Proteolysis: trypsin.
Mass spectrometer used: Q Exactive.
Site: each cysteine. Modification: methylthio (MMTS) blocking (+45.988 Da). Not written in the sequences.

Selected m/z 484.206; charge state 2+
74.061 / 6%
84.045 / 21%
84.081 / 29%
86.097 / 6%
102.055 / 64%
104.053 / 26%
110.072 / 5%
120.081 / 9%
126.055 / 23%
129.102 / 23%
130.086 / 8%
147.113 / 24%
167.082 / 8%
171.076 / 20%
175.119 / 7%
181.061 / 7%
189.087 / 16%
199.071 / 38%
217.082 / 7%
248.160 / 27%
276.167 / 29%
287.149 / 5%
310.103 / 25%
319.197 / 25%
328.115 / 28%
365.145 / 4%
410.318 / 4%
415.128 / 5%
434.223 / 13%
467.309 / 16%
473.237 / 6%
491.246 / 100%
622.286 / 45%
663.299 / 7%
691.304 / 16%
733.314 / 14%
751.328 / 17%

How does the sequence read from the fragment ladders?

With a charge of 2+, the precursor at m/z 484.206 amounts to 966.397 Da as a neutral molecule.

Stepping through the y ions from the C-terminus, beginning from water plus a proton (19.018):
y1 147.113: +128.095 = K
y2 248.160: +101.047 = T
y3 319.197: +71.037 = A
y4 434.223: +115.026 = D
y5 491.246: +57.023 = G
y6 622.286: +131.040 = M
y7 751.328: +129.042 = E
Going from the last y ion to the whole peptide (MH+): 216.08 = a gap that may be D + T, or E + S (this step gives no order)

These singly charged ions give only part of the sequence: [216.08 Da]EMGDATK.

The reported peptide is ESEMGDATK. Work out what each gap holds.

Gap 216.08 -> ES (216.075)
Its calculated mass is 966.396 Da, and the precursor gives 966.397.

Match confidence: confident
What each peak is: T immonium at 74.061; E-H2O immonium at 84.045; K-NH3 immonium at 84.081; a1+ at 102.055; M immonium at 104.053; y1-H2O+ at 129.102; y1-NH3+ at 130.086; y1+ at 147.113; a2+ at 189.087; b2-H2O+ at 199.071; b2+ at 217.082; y2+ at 248.160; y3+ at 319.197; b3-H2O+ at 328.115; y4+ at 434.223; y5-H2O+ at 473.237; y5+ at 491.246; y6+ at 622.286; y7-H2O+ at 733.314; y7+ at 751.328